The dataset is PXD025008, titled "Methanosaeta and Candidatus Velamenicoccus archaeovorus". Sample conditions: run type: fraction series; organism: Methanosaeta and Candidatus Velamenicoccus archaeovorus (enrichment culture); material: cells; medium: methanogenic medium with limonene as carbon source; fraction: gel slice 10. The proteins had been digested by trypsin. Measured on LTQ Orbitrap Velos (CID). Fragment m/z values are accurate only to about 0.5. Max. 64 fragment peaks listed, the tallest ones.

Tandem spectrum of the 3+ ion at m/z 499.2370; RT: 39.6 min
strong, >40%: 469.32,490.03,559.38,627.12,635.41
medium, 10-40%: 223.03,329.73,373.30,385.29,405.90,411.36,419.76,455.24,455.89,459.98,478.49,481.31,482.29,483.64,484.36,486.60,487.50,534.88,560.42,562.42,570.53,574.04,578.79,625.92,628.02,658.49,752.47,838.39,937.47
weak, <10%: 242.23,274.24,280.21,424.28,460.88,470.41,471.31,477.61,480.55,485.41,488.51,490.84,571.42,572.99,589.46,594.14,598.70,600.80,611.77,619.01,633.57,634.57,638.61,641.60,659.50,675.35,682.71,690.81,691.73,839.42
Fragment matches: 274.24 = y2 +VR; 373.30 = y3 +V; 559.38 = y5 +GE; 658.49 = y6 +V; 329.73 = y6^2+; 690.81 = y11^2+; 675.35 = b5; 838.39 = b6 +Y; 419.76 = b6^2+; 937.47 = b7 +V; 469.32 = b7^2+; 562.42 = b9^2+ +GE; 611.77 = b10^2+ +V; 484.36 = y4-H2O; 560.42 = y5 isotope; 659.50 = y6 isotope; 839.42 = b6 isotope
Possible peptides:
* DYHQMYVGEVVR - 99%
Molecular formula: C66H98N18O20S; Calculated monoisotopic mass: 1494.6925 Da; Precursor error: -2.3 ppm; Explained intensity: 33%; Cleavages seen: 6 of 11; Neutral mass: 1494.689 Da; Stretches of unproven order: Y2-M5, G8-E9, V11-R12